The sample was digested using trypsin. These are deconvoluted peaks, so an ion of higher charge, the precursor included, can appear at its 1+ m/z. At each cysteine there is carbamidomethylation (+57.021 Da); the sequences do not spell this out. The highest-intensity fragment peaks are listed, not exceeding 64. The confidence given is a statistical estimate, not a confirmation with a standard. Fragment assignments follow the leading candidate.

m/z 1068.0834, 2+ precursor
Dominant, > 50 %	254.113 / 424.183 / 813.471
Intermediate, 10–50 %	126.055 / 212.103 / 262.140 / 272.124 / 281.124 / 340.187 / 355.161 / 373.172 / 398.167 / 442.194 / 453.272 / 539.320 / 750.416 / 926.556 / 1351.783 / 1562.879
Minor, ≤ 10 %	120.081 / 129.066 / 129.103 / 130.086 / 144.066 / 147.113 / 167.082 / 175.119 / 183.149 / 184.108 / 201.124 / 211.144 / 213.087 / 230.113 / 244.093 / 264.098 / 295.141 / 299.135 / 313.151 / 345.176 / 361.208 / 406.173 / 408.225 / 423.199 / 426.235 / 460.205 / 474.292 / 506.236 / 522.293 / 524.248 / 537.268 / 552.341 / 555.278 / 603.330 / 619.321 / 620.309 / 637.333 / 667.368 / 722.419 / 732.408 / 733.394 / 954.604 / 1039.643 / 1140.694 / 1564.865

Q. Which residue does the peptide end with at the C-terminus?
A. K, that is, lysine.

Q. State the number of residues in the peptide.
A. Its length is 19 residues.

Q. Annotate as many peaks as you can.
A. 129.103 (y1-H2O); 130.086 (y1-NH3); 144.066 (b1); 147.113 (y1); 183.149 (LP-CO internal); 184.108 (PN-CO internal); 201.124 (SL internal); 211.144 (LP internal); 212.103 (PN internal); 230.113 (QT internal); 254.113 (b2-H2O); 262.140 (y2); 272.124 (b2); 295.141 (PNT-H2O internal); 313.151 (PNT internal); 340.187 (PLE internal); 345.176 (a3); 355.161 (b3-H2O); 361.208 (y3); 373.172 (b3); 423.199 (PNPN internal); 426.235 (PNTL internal); 442.194 (b4-H2O); 453.272 (LPLE internal); 460.205 (b4); 474.292 (y4); 524.248 (PNPNT internal); 539.320 (PNTLL internal); 552.341 (PLELV internal); 555.278 (b5-H2O); 603.330 (y5); 637.333 (PNPNTL internal); 667.368 (PLELVD internal); 813.471 (y7); 926.556 (y8); 1039.643 (y9); 1140.694 (y10); 1351.783 (y12); 1562.879 (y14)

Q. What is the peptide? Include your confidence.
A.
* (ac)-TQTSLPNPNTLLPLELVDK - confident, 99%

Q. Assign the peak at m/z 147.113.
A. The peak at m/z 147.113 is y1: the last residue (K), charge 1+.